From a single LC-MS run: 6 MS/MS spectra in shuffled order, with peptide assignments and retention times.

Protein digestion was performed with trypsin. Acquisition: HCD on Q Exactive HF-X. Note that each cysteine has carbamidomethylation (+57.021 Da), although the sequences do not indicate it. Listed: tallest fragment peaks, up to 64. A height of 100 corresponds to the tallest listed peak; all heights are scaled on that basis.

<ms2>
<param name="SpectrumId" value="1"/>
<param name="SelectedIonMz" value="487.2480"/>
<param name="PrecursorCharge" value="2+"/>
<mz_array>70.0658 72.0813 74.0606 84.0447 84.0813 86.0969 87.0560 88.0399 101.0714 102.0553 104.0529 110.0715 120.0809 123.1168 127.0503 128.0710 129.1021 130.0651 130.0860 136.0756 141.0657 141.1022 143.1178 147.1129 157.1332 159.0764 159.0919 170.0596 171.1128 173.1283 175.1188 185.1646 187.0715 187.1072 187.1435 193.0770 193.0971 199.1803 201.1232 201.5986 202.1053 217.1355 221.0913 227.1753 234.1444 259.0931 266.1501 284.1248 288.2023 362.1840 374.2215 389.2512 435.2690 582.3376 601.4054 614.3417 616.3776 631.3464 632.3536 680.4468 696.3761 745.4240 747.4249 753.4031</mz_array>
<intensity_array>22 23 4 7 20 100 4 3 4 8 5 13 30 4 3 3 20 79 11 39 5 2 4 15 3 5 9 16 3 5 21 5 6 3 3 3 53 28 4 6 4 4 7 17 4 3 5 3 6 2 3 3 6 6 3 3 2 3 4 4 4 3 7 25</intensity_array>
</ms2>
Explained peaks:
175.1188,y1
288.2023,y2
435.2690,y3
582.3376,y4
696.3761,y5
753.4031,y6
221.0913,b2
193.0971,a2
86.0969,Imm-L/I
87.0560,Imm-N
120.0809,Imm-F
136.0756,Imm-Y
Peptide: GYGNFFIR - confident
tR = 64.4 min

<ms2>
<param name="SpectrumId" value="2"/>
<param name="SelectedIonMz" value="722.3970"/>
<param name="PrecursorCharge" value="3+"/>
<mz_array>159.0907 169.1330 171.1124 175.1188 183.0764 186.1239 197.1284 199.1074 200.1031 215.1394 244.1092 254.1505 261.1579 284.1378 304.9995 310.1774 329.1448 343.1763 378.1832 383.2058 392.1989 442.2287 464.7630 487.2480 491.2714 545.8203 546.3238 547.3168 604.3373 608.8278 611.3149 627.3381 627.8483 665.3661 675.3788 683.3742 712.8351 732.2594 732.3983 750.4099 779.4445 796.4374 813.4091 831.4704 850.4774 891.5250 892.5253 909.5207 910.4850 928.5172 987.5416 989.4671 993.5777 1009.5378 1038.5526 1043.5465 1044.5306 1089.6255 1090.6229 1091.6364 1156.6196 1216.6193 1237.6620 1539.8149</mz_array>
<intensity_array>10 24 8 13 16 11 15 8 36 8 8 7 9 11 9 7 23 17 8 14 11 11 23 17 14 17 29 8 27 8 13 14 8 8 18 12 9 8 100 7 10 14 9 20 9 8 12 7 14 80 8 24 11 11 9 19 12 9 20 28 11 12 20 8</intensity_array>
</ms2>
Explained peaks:
175.1188,y1
547.3168,y5
604.3373,y6
675.3788,y7
732.3983,y8
831.4704,y9
928.5172,y10
464.7630,y10^2
1043.5465,y11
1156.6196,y12
200.1031,b2
329.1448,b3
442.2287,b4
627.3381,b6
910.4850,b8
1009.5378,b9
1237.6620,b11
1038.5526,y20-H2O^2
183.0764,b2-NH3
169.1330,int(PV-CO)
171.1124,int(LG)
186.1239,int(GK)
197.1284,int(PV)
254.1505,int(PVG)
284.1378,int(PW)
383.2058,int(PWV)
611.3149,int(PWVLD)
159.0907,Imm-W
Peptide: AQELGKPWVLDPVGAGATSLR - confident
tR = 75.8 min

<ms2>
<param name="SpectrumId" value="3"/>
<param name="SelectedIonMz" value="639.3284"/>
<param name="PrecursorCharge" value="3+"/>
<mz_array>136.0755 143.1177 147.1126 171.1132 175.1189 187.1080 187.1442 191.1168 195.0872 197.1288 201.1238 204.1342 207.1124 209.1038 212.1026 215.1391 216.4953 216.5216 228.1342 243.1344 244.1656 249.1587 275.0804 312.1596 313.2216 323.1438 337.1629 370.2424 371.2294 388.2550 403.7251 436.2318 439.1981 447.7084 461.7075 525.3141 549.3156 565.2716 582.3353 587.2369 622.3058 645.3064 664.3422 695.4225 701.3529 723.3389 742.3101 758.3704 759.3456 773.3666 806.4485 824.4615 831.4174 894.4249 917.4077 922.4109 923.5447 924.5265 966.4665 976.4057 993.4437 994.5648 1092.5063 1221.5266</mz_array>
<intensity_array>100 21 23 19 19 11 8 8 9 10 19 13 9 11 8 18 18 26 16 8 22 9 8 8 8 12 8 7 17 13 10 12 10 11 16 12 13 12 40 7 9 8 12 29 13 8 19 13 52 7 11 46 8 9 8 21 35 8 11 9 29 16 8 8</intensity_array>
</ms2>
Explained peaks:
147.1126,y1
388.2550,y3
525.3141,y4
582.3353,y5
695.4225,y6
824.4615,y7
994.5648,y9
773.3666,y13^2
371.2294,b3
645.3064,b5
759.3456,b6
922.4109,b7
461.7075,b7^2
993.4437,b8
1092.5063,b9
370.2424,y3-H2O
806.4485,y7-H2O
403.7251,y7-H2O^2
742.3101,b6-NH3
976.4057,b8-NH3
143.1177,int(AV-CO)
171.1132,int(AV)
195.0872,int(GH)
215.1391,int(IE-CO)
243.1344,int(IE)
275.0804,int(NC)
323.1438,int(GHQ)
436.2318,int(LGHQ)
136.0755,Imm-Y
Peptide: KIENCNYAVELGHQLK - confident
tR = 50.0 min

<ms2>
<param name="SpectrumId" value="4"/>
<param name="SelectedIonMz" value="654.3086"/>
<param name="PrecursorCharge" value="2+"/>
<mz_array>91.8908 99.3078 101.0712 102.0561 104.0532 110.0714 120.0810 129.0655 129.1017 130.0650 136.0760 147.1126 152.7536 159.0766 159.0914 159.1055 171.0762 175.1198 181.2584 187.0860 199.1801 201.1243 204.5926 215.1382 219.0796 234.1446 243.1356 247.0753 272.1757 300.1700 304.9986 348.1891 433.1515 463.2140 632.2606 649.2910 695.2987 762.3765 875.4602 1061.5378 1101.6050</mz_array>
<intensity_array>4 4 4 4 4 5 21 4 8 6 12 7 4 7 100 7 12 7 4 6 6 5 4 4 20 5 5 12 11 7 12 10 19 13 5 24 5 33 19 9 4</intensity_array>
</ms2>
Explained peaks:
147.1126,y1
234.1446,y2
348.1891,y3
463.2140,y4
649.2910,y5
762.3765,y6
875.4602,y7
1061.5378,y8
247.0753,b2
433.1515,b3
129.1017,y1-H2O
632.2606,y5-NH3
219.0796,a2
272.1757,int(WI-CO)
300.1700,int(WI)
104.0532,Imm-M
159.0914,Imm-W
Peptide: DMWILWDNSK - confident
tR = 86.4 min

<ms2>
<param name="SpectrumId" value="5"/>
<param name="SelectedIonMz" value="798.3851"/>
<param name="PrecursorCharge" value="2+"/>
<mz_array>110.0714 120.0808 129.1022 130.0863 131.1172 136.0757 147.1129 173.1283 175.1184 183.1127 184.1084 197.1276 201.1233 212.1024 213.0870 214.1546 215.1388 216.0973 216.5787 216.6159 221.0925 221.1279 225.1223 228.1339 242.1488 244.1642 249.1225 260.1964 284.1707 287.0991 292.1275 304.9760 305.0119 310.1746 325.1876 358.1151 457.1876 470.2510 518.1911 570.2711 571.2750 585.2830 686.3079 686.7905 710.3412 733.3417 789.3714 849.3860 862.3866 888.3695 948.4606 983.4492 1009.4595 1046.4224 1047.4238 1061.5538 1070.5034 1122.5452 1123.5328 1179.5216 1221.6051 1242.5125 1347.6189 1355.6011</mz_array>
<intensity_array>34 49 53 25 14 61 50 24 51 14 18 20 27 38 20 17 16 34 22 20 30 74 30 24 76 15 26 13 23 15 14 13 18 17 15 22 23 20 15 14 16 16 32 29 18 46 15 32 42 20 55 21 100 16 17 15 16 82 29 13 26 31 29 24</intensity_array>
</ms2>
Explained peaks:
147.1129,y1
284.1707,y2
470.2510,y3
585.2830,y4
849.3860,y6
948.4606,y7
1061.5538,y8
1347.6189,y11
249.1225,b2
129.1022,y1-H2O
130.0863,y1-NH3
518.1911,b5-NH3
221.1279,a2
789.3714,p-H2O^2
287.0991,int(GDN)
110.0714,Imm-H
120.0808,Imm-F
136.0757,Imm-Y
Peptide: TFGDNIVYTDWHK - fairly confident
tR = 62.2 min

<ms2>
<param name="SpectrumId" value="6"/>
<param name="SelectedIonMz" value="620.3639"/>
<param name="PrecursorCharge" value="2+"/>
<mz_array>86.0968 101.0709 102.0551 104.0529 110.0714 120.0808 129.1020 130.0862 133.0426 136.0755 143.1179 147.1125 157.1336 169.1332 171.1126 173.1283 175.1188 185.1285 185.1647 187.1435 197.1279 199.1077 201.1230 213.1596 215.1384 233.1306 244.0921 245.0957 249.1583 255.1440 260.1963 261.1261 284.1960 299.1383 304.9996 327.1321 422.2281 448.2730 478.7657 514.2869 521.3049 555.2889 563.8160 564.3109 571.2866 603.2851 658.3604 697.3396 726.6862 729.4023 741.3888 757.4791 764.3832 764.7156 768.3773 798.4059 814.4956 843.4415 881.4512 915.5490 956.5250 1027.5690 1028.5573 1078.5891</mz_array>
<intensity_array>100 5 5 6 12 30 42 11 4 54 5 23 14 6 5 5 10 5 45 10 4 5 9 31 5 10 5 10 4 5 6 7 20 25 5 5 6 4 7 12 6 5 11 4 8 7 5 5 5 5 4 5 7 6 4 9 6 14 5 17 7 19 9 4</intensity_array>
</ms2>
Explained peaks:
147.1125,y1
260.1963,y2
521.3049,y4
658.3604,y5
729.4023,y6
843.4415,y7
422.2281,y7^2
956.5250,y8
478.7657,y8^2
1027.5690,y9
514.2869,y9^2
563.8160,y10^2
213.1596,b2
284.1960,b3
129.1020,y1-H2O
130.0862,y1-NH3
185.1647,a2
143.1179,int(VA-CO)
157.1336,int(AI-CO)
171.1126,int(VA)
185.1285,int(AI)
86.0968,Imm-L/I
110.0714,Imm-H
120.0808,Imm-F
Peptide: IVAINAHNFLK - confident
tR = 60.2 min